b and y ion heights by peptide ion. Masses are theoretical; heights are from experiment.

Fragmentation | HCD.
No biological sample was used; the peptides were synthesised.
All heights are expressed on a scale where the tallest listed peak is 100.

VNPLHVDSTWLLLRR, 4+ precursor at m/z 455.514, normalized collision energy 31
picco 175.12: 12.3 = y1
picco 214.12: 18.5 = b2
picco 279.20: 1.9 = y4²⁺
picco 331.22: 1.1 = y2
picco 335.74: 3.1 = y5²⁺
picco 428.78: 6.9 = y6²⁺
picco 444.30: 2.1 = y3
picco 465.93: 95.0 = y11³⁺
picco 479.30: 3.4 = y7²⁺
picco 503.63: 17.1 = y12³⁺
picco 522.82: 35.2 = y8²⁺
picco 535.98: 50.5 = y13³⁺
picco 548.98: 4.9 = b14³⁺
picco 557.39: 2.8 = y4
picco 573.99: 9.1 = y14³⁺
picco 580.33: 41.7 = y9²⁺
picco 629.87: 71.5 = y10²⁺
picco 670.47: 1.6 = y5
picco 698.40: 100.0 = y11²⁺
picco 754.94: 20.8 = y12²⁺
picco 803.46: 1.5 = y13²⁺
picco 1044.63: 1.4 = y8
picco 1159.66: 0.8 = y9

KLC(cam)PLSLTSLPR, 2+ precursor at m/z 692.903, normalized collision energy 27
picco 175.12: 2.1 = y1
picco 242.19: 10.3 = b2
picco 272.17: 5.4 = y2
picco 385.26: 1.7 = y3
picco 402.22: 29.6 = b3
picco 472.29: 4.2 = y4
picco 492.30: 5.3 = y9²⁺
picco 572.31: 49.4 = y10²⁺
picco 573.34: 7.8 = y5
picco 612.35: 1.9 = b5
picco 686.42: 9.0 = y6
picco 773.45: 16.6 = y7
picco 886.54: 5.7 = y8
picco 983.59: 100.0 = y9
picco 1113.63: 5.0 = b10
picco 1143.62: 37.2 = y10
picco 1256.70: 18.2 = y11

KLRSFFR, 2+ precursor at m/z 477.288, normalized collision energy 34
picco 175.12: 100.0 = y1
picco 242.19: 5.0 = b2
picco 322.19: 8.5 = y2
picco 356.70: 9.0 = y5²⁺
picco 390.23: 4.1 = b6²⁺
picco 398.29: 5.0 = b3
picco 413.24: 10.2 = y6²⁺
picco 556.29: 18.8 = y4
picco 632.39: 5.9 = b5

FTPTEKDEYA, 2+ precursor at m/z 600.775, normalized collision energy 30
picco 249.12: 23.7 = b2
picco 253.12: 6.1 = y2
picco 382.16: 0.5 = y3
picco 428.19: 0.5 = y7²⁺
picco 476.72: 100.0 = y8²⁺
picco 527.24: 3.7 = y9²⁺
picco 625.28: 4.5 = y5
picco 754.33: 7.6 = y6
picco 855.37: 11.0 = y7
picco 948.43: 2.3 = b8
picco 952.43: 36.8 = y8
picco 1053.47: 0.5 = y9

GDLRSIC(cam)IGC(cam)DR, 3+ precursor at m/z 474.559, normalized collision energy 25
picco 173.06: 4.0 = b2
picco 175.12: 4.7 = y1
picco 221.62: 0.2 = b4²⁺
picco 225.59: 1.8 = y3²⁺
picco 254.10: 4.9 = y4²⁺
picco 265.14: 0.2 = b5²⁺
picco 286.14: 0.4 = b3
picco 290.15: 3.6 = y2
picco 310.64: 5.8 = y5²⁺
picco 321.68: 5.1 = b6²⁺
picco 390.66: 6.8 = y6²⁺
picco 401.70: 16.2 = b7²⁺
picco 442.24: 3.4 = b4
picco 447.20: 0.2 = y7²⁺
picco 450.18: 11.8 = y3
picco 458.24: 1.4 = b8²⁺
picco 486.75: 0.4 = b9²⁺
picco 507.20: 100.0 = y4
picco 529.27: 4.1 = b5
picco 568.77: 7.3 = y9²⁺
picco 620.28: 45.8 = y5
picco 625.31: 17.8 = y10²⁺
picco 642.36: 21.9 = b6
picco 682.82: 0.5 = y11²⁺
picco 780.31: 14.3 = y6
picco 802.39: 24.8 = b7
picco 893.40: 0.1 = y7
picco 915.47: 2.1 = b8
picco 972.49: 0.5 = b9
picco 980.43: 0.2 = y8

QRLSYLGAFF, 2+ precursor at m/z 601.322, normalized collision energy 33
picco 166.09: 26.4 = y1
picco 285.17: 2.5 = b2
picco 313.15: 37.2 = y2
picco 381.22: 1.9 = b6²⁺
picco 398.25: 1.1 = b3
picco 409.73: 7.2 = b7²⁺
picco 445.25: 1.8 = b8²⁺
picco 485.28: 2.3 = b4
picco 648.35: 10.7 = b5
picco 761.43: 12.4 = b6
picco 818.45: 34.7 = b7
picco 889.49: 100.0 = b8
picco 1036.56: 16.0 = b9

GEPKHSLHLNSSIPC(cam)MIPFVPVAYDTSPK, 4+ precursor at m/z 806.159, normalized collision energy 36
picco 147.11: 16.0 = y1
picco 244.17: 30.7 = y2
picco 331.20: 10.7 = y3
picco 432.25: 19.5 = y4
picco 547.27: 15.6 = y5
picco 557.29: 6.9 = b10²⁺
picco 600.81: 8.3 = b11²⁺
picco 644.33: 28.9 = b12²⁺
picco 700.87: 45.6 = b13²⁺
picco 710.34: 21.1 = y6
picco 749.39: 20.0 = b7
picco 781.37: 26.6 = y7
picco 814.42: 6.3 = b22³⁺
picco 829.41: 31.2 = b15²⁺
picco 880.44: 9.0 = y8
picco 886.45: 15.6 = b8
picco 894.93: 7.0 = b16²⁺
picco 937.47: 6.2 = y25³⁺
picco 951.47: 7.9 = b17²⁺
picco 977.49: 100.0 = y9
picco 999.54: 12.8 = b9
picco 1011.51: 14.2 = y18²⁺
picco 1076.56: 13.0 = y10
picco 1223.63: 9.0 = y11
picco 1287.64: 7.6 = b12
picco 1320.68: 37.8 = y12
picco 1400.73: 19.2 = b13

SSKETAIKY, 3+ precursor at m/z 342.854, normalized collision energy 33
picco 175.07: 8.2 = b2
picco 182.08: 41.2 = y1
picco 303.17: 4.5 = b3
picco 310.18: 100.0 = y2
picco 359.19: 3.8 = b7²⁺
picco 423.26: 11.8 = y3
picco 432.21: 13.9 = b4
picco 494.30: 9.2 = y4
picco 533.26: 12.0 = b5
picco 595.34: 3.5 = y5
picco 724.39: 4.2 = y6

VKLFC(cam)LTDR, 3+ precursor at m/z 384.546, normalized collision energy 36
picco 175.12: 100.0 = y1
picco 196.10: 0.5 = y3²⁺
picco 228.17: 14.3 = b2
picco 290.15: 27.1 = y2
picco 341.25: 9.6 = b3
picco 391.19: 98.4 = y3
picco 488.32: 2.7 = b4
picco 504.28: 43.1 = y4
picco 648.35: 1.9 = b5
picco 664.31: 18.5 = y5
picco 811.38: 21.0 = y6
picco 924.46: 9.2 = y7

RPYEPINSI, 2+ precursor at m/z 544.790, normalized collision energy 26
picco 132.10: 12.1 = y1
picco 219.13: 50.1 = y2
picco 254.16: 6.2 = b2
picco 273.64: 1.3 = b4²⁺
picco 322.16: 11.8 = b5²⁺
picco 333.18: 17.7 = y3
picco 378.71: 4.0 = b6²⁺
picco 417.22: 5.0 = b3
picco 435.73: 19.4 = b7²⁺
picco 479.24: 42.7 = b8²⁺
picco 543.31: 12.9 = y5
picco 546.27: 56.2 = b4
picco 643.32: 14.6 = b5
picco 672.36: 0.4 = y6
picco 756.40: 100.0 = b6
picco 870.45: 74.9 = b7
picco 957.48: 25.9 = b8

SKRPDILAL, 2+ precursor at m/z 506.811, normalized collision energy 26
picco 132.10: 29.4 = y1
picco 203.14: 65.5 = y2
picco 216.13: 1.3 = b2
picco 292.66: 3.4 = b5²⁺
picco 316.22: 4.6 = y3
picco 349.20: 15.1 = b6²⁺
picco 372.24: 7.1 = b3
picco 405.75: 49.3 = b7²⁺
picco 429.31: 1.2 = y4
picco 441.26: 100.0 = b8²⁺
picco 584.32: 15.7 = b5
picco 641.39: 1.6 = y6
picco 697.40: 31.9 = b6
picco 797.49: 3.5 = y7
picco 810.48: 72.4 = b7
picco 881.52: 31.2 = b8

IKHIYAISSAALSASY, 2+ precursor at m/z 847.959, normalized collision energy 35
picco 182.08: 83.4 = y1
picco 242.19: 21.1 = b2
picco 269.11: 100.0 = y2
picco 340.15: 7.7 = y3
picco 379.25: 19.3 = b3
picco 463.78: 8.1 = b8²⁺
picco 492.33: 22.3 = b4
picco 507.29: 15.3 = b9²⁺
picco 542.81: 42.5 = b10²⁺
picco 578.33: 45.2 = b11²⁺
picco 634.87: 13.9 = b12²⁺
picco 655.39: 14.2 = b5
picco 726.43: 47.7 = b6
picco 839.51: 28.7 = b7
picco 926.55: 18.3 = b8
picco 1084.61: 19.8 = b10
picco 1155.65: 57.7 = b11
picco 1268.74: 11.7 = b12